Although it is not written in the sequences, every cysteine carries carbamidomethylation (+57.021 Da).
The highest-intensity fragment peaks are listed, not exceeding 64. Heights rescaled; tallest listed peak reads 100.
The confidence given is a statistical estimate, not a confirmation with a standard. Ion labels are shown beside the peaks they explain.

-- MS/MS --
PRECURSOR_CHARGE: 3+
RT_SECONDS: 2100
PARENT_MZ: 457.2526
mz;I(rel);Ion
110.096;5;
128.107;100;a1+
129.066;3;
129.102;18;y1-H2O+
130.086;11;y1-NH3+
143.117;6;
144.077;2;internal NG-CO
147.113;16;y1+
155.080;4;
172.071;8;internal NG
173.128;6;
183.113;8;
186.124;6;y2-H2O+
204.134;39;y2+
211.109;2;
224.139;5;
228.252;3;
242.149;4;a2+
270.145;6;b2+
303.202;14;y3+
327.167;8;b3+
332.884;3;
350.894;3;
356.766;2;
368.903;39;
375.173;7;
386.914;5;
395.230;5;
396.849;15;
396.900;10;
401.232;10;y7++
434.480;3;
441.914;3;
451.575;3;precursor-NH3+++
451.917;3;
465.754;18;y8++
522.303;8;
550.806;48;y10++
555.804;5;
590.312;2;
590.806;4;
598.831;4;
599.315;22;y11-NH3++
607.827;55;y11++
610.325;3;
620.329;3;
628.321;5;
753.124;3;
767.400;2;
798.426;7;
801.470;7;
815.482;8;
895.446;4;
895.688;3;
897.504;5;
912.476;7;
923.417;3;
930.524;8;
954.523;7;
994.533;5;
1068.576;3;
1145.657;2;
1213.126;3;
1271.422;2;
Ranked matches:
  (+42.01)-LNGLENRVEVGK | 0.99
PTMs: acetylation on the N-terminus
Theoretical neutral mass: 1368.7361 Da
Error: -0.1 ppm
Share of listed intensity explained: 60%

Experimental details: The sample was taken from Homo sapiens. Cleaved with trypsin. Fragment ions were generated by HCD.